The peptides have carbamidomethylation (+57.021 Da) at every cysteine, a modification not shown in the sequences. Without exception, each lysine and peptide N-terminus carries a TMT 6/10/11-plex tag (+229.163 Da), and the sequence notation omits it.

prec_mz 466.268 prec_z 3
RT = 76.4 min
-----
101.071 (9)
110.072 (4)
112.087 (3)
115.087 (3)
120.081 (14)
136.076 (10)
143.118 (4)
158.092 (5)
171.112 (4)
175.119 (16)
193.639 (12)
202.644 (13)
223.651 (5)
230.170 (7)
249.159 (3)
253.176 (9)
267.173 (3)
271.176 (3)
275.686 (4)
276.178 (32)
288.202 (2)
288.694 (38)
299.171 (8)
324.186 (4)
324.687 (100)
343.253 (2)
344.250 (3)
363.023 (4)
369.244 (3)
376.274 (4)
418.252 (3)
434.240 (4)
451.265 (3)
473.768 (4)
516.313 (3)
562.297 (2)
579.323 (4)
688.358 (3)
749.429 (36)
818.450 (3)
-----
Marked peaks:
- 324.687: b3++
- 749.429: y6
- 175.119: y1
- 120.081: Imm-F
- 193.639: b1++
- 136.076: Imm-Y
- 101.071: Imm-Q
- 299.171: int. GLQ
- 230.170: whole tag
- 158.092: y1-NH3
- 434.240: y3-NH3
- 579.323: y4
- 143.118: int. GL-CO
- 473.768: b6++
- 171.112: int. GL
- 271.176: y2-NH3
- 688.358: b4-NH3
- 516.313: b2-NH3
- 112.087: Imm-R-NH3
- 451.265: y3
- 267.173: b2++
- 288.202: y2
- 562.297: y4-NH3
Rank 1: RFN[+0.9840]GLQYLR
P(correct): 99%
Alternative assignments: n/a
Molecular formula: C61[13C]4H102N17[15N]O16 | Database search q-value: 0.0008 | Species: Canis lupus

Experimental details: The sample derives from Canis lupus familiaris. The sample: material: cerebrospinal fluid. The peptides result from digestion with trypsin. What were the spectra measured on? Q Exactive Plus.